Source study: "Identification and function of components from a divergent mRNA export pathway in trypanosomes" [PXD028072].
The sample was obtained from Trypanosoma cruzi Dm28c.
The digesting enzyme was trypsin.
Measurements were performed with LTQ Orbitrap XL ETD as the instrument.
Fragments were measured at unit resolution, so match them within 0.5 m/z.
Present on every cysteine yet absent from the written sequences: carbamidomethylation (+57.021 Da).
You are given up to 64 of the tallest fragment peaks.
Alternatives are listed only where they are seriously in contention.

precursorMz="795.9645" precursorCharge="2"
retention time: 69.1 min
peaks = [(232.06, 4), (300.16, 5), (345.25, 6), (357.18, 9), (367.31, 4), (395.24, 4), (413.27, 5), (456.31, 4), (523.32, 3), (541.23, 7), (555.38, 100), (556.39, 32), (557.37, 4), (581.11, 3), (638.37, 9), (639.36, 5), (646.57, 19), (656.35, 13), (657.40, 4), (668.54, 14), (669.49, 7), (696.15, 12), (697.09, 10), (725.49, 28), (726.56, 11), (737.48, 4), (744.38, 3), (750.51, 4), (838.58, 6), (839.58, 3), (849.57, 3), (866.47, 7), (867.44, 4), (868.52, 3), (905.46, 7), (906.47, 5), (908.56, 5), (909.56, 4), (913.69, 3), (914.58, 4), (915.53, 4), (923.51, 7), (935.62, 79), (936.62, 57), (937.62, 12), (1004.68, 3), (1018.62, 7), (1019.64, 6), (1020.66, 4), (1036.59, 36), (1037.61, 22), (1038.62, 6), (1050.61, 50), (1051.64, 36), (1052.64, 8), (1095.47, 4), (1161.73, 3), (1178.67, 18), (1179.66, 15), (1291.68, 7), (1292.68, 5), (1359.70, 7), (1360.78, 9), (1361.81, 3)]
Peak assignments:
y2 +GR: 232.06
y3 +I: 345.25
y5 +PI: 555.38
y6 +L: 668.54
y7 +G: 725.49
y8 +L: 838.58
y9 +P: 935.62
y10 +D: 1050.61
y11 +Q: 1178.67
y12^2 +L: 646.57
y13^2 +V: 696.15
b3 +EAV: 300.16
b4 +L: 413.27
b5 +Q: 541.23
b6 +D: 656.35
b8 +PL: 866.47
b9 +G: 923.51
b10 +L: 1036.59
b13 +PII: 1359.70
y11-NH3: 1161.73
b4-H2O: 395.24
b5-H2O: 523.32
b6-H2O: 638.37
b8-NH3: 849.57
b9-H2O: 905.46
b10-H2O: 1018.62
y5 iso1: 556.39
b6 iso1: 657.40
y6 iso1: 669.49
y7 iso1: 726.56
y8 iso1: 839.58
b8 iso1: 867.44
y9 iso1: 936.62
b10 iso1: 1037.61
y10 iso1: 1051.64
y11 iso1: 1179.66
Candidate peptides:
#1 EAVLQDPLGLPIIGR - 0.99
Modifications: none
Calculated monoisotopic mass: 1589.9141 Da
Precursor error: +0.2 ppm
Explained intensity: 82%
Backbone bonds with an ion: 11 of 14